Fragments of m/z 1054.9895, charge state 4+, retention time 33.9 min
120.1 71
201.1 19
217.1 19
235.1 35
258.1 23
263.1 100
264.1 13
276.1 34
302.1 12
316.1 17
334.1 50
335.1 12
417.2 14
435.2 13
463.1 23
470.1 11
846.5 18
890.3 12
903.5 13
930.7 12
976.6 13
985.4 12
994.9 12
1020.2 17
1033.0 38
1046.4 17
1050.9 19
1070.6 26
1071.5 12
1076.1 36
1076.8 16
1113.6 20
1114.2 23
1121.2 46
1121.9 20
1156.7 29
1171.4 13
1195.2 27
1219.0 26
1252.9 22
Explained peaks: [(276.1, "y2"), (890.3, "y7"), (846.5, "y14++"), (976.6, "y16++"), (1020.2, "y17++"), (1070.6, "y18++"), (1121.2, "y19++"), (994.9, "y25+++"), (1033.0, "y26+++"), (1076.1, "y27+++"), (1113.6, "y28+++"), (1156.7, "y29+++"), (1195.2, "y30+++"), (263.1, "b2"), (334.1, "b3"), (463.1, "b4"), (258.1, "y2-H2O"), (316.1, "b3-H2O"), (235.1, "a2"), (120.1, "immonium F")]
Candidates:
1. FDAETADELENRNENEVTTSFLAQLSTWDKEELDEK (prob. 90%)
Modified residues: none
Calculated monoisotopic mass: 4215.9244 Da
Explained intensity: 67%
Bond coverage: 16 of 35
Source protein: E3 ubiquitin-protein ligase Bre1 (Bre1, Q9VRP9)
Organism: Drosophila melanogaster
Observed mass: 4215.929 Da
Residues the ladder does not order: F1-D2, T5-A6, R12-V17, F21-L22, A23-D29, K30-D34, E35-K36

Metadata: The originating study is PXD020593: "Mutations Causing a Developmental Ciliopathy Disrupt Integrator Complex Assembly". Species listed for the study: Drosophila melanogaster and Homo sapiens. Digestion was done with trypsin. Run on Orbitrap Fusion. MS2 resolution: low (0.5 m/z tolerance).